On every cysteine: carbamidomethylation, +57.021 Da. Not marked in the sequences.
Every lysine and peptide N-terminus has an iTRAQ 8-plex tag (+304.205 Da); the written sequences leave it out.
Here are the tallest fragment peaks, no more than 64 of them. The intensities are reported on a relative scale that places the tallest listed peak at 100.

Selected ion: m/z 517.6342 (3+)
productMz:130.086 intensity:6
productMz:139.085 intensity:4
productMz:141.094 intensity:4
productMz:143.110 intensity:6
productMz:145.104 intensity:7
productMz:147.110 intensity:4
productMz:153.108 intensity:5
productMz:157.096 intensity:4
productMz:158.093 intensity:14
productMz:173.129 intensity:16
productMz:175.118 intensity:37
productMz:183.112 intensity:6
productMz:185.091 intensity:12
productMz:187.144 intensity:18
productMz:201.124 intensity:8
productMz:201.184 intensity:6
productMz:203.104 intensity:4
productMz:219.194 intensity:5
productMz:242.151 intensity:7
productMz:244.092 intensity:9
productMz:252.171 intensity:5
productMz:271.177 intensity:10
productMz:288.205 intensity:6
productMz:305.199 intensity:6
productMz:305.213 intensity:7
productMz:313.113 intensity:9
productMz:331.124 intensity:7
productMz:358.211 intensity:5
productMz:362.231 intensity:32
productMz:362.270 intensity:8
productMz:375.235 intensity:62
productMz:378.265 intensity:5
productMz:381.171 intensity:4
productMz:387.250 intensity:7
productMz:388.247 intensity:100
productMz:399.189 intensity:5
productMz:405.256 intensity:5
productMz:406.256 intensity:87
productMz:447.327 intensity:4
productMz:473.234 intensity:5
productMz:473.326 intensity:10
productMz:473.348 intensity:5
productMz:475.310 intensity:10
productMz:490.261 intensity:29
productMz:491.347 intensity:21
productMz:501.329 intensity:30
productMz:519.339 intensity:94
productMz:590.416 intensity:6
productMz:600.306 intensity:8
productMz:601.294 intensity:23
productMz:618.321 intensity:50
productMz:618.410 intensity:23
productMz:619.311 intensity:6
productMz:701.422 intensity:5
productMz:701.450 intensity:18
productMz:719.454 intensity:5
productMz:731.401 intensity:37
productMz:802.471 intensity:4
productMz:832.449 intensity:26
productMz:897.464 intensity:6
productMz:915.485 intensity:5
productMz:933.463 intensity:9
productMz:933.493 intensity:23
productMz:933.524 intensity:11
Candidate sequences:
1) TIVTTLQDSIR - 0.99
Modified residues: only the fixed ones; Molecular formula: C60[13C]7H119N18[15N]O22; Cleavages seen: 10 of 10; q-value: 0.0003; Source protein: Thrombospondin 1 (THBS1, A0ABI7YQD1); Location: 289-299; Residues whose order the peaks leave open: none
Annotated peaks: 519.339 b2; 406.256 b1; 375.235 y3; 618.321 y5; 731.401 y6; 175.118 y1; 501.329 b2-H2O; 490.261 y4; 832.449 y7; 618.410 b3; 933.493 y8; 601.294 y5-NH3; 491.347 a2; 701.450 b4-H2O; 173.129 int. VT-CO; 158.093 y1-NH3; 271.177 y2-NH3; 244.092 int. QD; 313.113 int. QDS-H2O; 600.306 y5-H2O; 201.124 int. VT; 331.124 int. QDS; 305.213 intact tag; 242.151 int. LQ; 288.205 y2; 183.112 int. VT-H2O; 590.416 a3; 719.454 b4; 358.211 y3-NH3; 473.234 y4-NH3; 915.485 y8-H2O; 378.265 a1

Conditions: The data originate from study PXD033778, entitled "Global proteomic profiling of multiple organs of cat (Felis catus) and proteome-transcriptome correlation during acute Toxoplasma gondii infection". The sample material stems from Felis catus. Recorded for this sample: time: 7 days post-infection. Digestion enzyme: trypsin. MS used: TripleTOF 5600.